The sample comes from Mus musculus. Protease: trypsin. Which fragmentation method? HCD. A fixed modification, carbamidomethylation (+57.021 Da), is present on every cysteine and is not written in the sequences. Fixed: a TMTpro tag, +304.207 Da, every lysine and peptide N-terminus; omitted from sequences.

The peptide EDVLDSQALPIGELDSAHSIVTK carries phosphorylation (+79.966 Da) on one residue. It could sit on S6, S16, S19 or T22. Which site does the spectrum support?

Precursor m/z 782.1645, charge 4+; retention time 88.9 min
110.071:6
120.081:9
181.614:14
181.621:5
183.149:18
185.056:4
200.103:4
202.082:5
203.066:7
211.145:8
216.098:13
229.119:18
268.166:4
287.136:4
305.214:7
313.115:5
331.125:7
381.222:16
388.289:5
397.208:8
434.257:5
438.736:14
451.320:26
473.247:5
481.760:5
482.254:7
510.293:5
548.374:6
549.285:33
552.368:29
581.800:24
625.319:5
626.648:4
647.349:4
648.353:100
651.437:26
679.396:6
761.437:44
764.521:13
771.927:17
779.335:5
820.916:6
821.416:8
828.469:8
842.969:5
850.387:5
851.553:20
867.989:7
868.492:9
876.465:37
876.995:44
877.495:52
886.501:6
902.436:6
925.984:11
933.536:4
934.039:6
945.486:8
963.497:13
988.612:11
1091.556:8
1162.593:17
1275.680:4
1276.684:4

Localized to S16: EDVLDSQALPIGELDS[Phospho]AHSIVTK. y5 at 851.553 and y6 at 988.612 can be explained by S16 but not by S19. Putting the modification on S16 matches y2 at 552.368, y3 at 651.437 and y5 at 851.553; putting it on T22 does not. The assignment to S16 agrees with y14++ at 925.984, b6 at 963.497 and b8 at 1162.593, while the assignment to S6 does not.

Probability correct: 99%
Identified fragments:
648.353	b3
877.495	y14-H3PO4++ M+1
876.995	y14-H3PO4++
761.437	b4
876.465	b5
549.285	b2
552.368	y2
651.437	y3
451.320	y1
851.553	y5
183.149	int LP-CO
229.119	int LD
771.927	y12-H3PO4++
1162.593	b8
963.497	b6
764.521	y4
216.098	int SQ
988.612	y6
925.984	y14++
945.486	b6-H2O
397.208	int PIGE
821.416	y12++ M+1
1091.556	b7
828.469	y13-H3PO4++
211.145	int LP
203.066	int DS
331.125	int DSQ
305.214	intact tag
934.039	y15-H3PO4++ M+1
820.916	y12++
110.071	H immonium
313.115	int DSQ-H2O
434.257	b1
625.319	int PIGELD
510.293	int PIGEL
268.166	int PIG
200.103	int QA
933.536	y15-H3PO4++
1276.684	b9 M+1
1275.680	b9
185.056	int DS-H2O
287.136	int SQA